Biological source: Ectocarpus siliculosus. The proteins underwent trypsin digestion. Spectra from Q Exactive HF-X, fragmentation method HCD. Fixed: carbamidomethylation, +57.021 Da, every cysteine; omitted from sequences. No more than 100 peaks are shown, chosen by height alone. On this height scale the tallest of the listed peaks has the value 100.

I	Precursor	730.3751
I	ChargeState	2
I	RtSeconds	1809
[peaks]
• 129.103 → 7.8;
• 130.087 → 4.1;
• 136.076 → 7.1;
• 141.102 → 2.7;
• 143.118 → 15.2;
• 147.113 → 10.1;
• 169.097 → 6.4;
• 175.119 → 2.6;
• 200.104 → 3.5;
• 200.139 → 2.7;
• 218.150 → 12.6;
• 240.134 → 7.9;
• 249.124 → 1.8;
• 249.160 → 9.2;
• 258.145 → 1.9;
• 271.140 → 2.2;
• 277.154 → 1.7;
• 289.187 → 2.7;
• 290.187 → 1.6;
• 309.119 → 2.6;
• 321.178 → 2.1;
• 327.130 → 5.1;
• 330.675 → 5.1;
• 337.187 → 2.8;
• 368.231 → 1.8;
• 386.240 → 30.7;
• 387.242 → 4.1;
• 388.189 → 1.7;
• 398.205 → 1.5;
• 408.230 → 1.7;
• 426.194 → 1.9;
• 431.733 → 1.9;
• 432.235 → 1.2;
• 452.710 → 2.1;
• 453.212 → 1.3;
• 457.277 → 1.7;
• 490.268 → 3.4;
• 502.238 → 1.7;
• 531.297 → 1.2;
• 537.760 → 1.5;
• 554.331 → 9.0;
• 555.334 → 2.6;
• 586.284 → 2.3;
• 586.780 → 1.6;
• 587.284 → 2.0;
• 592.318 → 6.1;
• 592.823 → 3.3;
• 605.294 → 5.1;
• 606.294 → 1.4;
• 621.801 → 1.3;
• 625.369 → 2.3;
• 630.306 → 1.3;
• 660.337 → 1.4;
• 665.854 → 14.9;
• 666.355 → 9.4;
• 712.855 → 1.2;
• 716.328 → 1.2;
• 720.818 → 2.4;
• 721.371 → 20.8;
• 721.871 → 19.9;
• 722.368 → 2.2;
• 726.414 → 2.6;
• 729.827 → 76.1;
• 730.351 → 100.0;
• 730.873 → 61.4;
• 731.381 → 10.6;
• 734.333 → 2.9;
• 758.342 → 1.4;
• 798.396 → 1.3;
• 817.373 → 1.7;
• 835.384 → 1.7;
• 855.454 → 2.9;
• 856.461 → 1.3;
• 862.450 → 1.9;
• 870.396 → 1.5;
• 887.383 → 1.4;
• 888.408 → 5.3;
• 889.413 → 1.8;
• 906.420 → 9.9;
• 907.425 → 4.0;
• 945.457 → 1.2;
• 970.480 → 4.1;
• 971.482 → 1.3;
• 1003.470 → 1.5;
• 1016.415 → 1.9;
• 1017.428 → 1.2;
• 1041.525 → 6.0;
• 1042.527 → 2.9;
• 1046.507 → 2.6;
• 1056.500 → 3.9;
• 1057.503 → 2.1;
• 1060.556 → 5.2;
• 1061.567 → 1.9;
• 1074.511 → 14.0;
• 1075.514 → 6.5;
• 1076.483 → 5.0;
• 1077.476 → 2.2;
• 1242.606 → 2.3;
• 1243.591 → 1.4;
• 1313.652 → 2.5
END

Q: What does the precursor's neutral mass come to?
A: Using (m/z − 1.00728) × 2, the mass is 1458.736 Da.

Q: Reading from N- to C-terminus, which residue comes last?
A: It is lysine (K).

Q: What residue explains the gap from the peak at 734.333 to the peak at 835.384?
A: The gap equals 101.051 and corresponds to threonine (T), which has a residue mass of 101.048.

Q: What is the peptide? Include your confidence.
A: EFK[Methyl]ADETAPAPAAK
Match confidence: strong

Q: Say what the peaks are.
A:
ion	m/z
y(1)-H2O	129.10
y(1)-NH3	130.09
int(AP-CO)	141.10
y(1)	147.11
int(AP)	169.10
y(2)-H2O	200.14
y(2)	218.15
int(APA)	240.13
a(2)	249.12
y(3)	289.19
int(FK[Methyl])	290.19
int(APAP)	337.19
y(4)-H2O	368.23
y(4)	386.24
y(4) isotope	387.24
y(5)	457.28
b(4)	490.27
b(9)++	502.24
b(10)++	537.76
y(6)	554.33
y(6) isotope	555.33
b(11)++	586.28
b(11)++ isotope	586.78
b(11)++ 2nd isotope	587.28
y(12)++	592.32
y(12)++ isotope	592.82
b(5)	605.29
b(5) isotope	606.29
b(12)++	621.80
y(7)	625.37
y(13)++	665.85
y(13)++ isotope	666.36
b(6)-H2O	716.33
parent-H2O++	721.37
parent-H2O++ isotope	721.87
parent-H2O++ 2nd isotope	722.37
y(8)	726.41
b(6)	734.33
b(7)-H2O	817.37
b(7)	835.38
y(9)	855.45
y(9) isotope	856.46
b(8)-H2O	888.41
b(8)-H2O isotope	889.41
b(8)	906.42
b(8) isotope	907.43
y(10)	970.48
y(10) isotope	971.48
b(9)	1003.47
y(11)	1041.53
y(11) isotope	1042.53
b(10)-H2O	1056.50
b(10)-H2O isotope	1057.50
b(10)	1074.51
b(10) isotope	1075.51
b(12)	1242.61
b(13)	1313.65